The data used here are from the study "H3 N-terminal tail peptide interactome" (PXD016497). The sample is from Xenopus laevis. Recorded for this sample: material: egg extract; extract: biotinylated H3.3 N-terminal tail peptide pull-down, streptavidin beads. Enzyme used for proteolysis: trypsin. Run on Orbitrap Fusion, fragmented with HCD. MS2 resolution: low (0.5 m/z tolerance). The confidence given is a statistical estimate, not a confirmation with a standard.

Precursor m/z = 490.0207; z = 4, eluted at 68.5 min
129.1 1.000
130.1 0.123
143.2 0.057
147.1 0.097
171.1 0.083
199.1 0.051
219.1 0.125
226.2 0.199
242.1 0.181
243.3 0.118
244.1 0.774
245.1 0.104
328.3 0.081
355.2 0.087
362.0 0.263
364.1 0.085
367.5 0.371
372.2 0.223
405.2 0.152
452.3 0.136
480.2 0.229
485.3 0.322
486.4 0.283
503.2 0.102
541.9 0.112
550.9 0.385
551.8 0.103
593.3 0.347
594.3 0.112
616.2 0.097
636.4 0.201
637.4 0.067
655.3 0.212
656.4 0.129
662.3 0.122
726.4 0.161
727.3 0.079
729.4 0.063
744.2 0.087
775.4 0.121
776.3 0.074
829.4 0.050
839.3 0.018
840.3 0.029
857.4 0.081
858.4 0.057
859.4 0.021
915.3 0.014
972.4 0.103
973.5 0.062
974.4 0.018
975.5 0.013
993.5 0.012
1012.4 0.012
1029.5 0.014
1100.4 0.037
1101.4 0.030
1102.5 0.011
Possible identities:
  AGTHILC[Trioxidation]IKDMAGLLKPK [90%]
Modified residues: trioxidation on C7
Mass error: +0.0 ppm
Bonds covered: 12 of 17
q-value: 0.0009
Precursor neutral mass: 1956.054 Da
Stretches of unproven order: A1-G2, T3-I5, I8-K9, G13-L14
Peak assignments:
m/z 147.1: y(1)
m/z 244.1: y(2)
m/z 372.2: y(3)
m/z 485.3: y(4)
m/z 655.3: y(6)
m/z 328.3: y(6)^2+
m/z 726.4: y(7)
m/z 972.4: y(9)
m/z 129.1: b(2)
m/z 480.2: b(5)
m/z 593.3: b(6)
m/z 744.2: b(7)
m/z 1100.4: b(10)
m/z 616.2: b(11)^2+
m/z 226.2: y(2)-18
m/z 355.2: y(3)-17
m/z 829.4: a(8)
m/z 367.5: b(10)^3+ or y(10)^3+
m/z 405.2: y(11)^3+ or b(11)-18^3+
m/z 541.9: b(10)-18^2+ or y(10)-18^2+
m/z 550.9: b(10)^2+ or y(10)^2+
m/z 594.3: b(6) 13C
m/z 727.3: y(7) 13C
m/z 973.5: y(9) 13C
m/z 1101.4: b(10) 13C